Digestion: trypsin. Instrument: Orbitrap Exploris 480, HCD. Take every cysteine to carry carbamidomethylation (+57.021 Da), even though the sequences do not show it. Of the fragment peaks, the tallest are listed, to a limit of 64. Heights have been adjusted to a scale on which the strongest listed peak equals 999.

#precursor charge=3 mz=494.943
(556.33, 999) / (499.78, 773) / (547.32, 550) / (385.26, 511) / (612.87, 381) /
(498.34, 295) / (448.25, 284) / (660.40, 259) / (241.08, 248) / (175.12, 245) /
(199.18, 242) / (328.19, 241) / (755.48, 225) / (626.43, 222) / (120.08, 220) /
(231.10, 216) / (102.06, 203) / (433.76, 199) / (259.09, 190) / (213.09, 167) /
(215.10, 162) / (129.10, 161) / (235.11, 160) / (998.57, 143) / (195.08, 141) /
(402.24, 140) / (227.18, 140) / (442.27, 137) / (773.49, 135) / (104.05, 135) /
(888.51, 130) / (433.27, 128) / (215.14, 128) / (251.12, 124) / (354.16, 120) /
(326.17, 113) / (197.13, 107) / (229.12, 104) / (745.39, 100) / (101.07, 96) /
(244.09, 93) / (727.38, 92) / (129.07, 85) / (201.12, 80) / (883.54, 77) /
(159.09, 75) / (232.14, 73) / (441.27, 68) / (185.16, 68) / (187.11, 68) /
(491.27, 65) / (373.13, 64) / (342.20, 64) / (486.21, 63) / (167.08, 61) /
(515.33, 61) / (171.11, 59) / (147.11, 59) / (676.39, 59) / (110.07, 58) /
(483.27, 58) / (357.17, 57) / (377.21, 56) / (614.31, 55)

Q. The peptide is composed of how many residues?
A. Residue count: 12.

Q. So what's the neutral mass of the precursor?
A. M = (m/z − 1.00728) × 3 = 1481.807 Da.

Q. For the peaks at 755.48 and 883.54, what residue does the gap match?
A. The observed gap, 128.06, agrees with the residue mass of glutamine (Q), 128.06.

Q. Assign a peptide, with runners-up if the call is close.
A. EEILDQEKLPLR
Assignment confidence: 99%

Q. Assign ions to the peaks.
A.
y9^2 556.33
y8^2 499.78
y9-H2O^2 547.32
y3 385.26
y10^2 612.87
y4 498.34
b2-H2O 241.08
y1 175.12
int. IL-CO 199.18
y6 755.48
y5 626.43
a2 231.10
a1 102.06
y7-NH3^2 433.76
b2 259.09
y8 998.57
int. IL 227.18
y7^2 442.27
y7-H2O^2 433.27
b3-H2O 354.16
int. LD 229.12
imm Q 101.07
int. DQ 244.09
int. LD-CO 201.12
y7 883.54
y8-NH3^2 491.27
int. DQE 373.13
int. ILD 342.20
int. LDQ 357.17
Likely also present: VDLLVATTR (2+), giving b2 215.10, b3 328.19, y3 377.21, b4 441.27, y4 448.25, y6 660.40, y7 773.49, y8 888.51